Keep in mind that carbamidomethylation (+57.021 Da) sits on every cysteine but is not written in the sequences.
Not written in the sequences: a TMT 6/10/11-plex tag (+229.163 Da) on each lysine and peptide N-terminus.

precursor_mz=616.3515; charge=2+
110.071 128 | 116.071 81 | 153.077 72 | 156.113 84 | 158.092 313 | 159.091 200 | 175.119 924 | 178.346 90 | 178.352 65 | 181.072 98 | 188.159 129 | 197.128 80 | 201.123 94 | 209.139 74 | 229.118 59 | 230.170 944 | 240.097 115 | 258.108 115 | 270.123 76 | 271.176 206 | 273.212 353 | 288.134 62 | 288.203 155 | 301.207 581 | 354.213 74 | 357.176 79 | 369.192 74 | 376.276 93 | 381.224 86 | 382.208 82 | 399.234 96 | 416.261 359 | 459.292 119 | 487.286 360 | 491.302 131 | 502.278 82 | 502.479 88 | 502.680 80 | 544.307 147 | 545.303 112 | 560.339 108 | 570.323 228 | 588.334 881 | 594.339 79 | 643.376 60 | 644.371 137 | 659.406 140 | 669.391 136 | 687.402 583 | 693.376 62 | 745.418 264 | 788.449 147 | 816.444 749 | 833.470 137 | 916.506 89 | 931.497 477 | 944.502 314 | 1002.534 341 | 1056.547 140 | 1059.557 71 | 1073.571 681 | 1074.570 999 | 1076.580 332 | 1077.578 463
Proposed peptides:
1) AWTVEQLR [99%]
Precursor mass error: -3.2 ppm
Matched intensity: 65%
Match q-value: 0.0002
Precursor neutral mass: 1230.688 Da
Fragment assignments: y1 at 175.119, y2 at 288.203, y3 at 416.261, y4 at 545.303, y5 at 644.371, y6 at 745.418, y7 at 931.497, b1 at 301.207, b2 at 487.286, b3 at 588.334, b4 at 687.402, b5 at 816.444, b6 at 944.502, y1-17 at 158.092, y2-17 at 271.176, y3-17 at 399.234, b3-18 at 570.323, b4-18 at 669.391, a1 at 273.212, a2 at 459.292, a3 at 560.339, a4 at 659.406, a5 at 788.449, a6 at 916.506, TV internal at 201.123, VE internal at 229.118, EQ-18 internal at 240.097, EQ internal at 258.108, WT-18 internal at 270.123, WT internal at 288.134, VEQ internal at 357.176, immonium W at 159.091, intact tag at 230.170

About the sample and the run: The study's record names Homo sapiens and Mus musculus. Sample conditions: material: patient-derived xenograft tumor; clinical group: ER-positive breast cancer; fraction: 04. The proteins had been digested by trypsin. The spectra come from LTQ Orbitrap, and fragmentation was by HCD.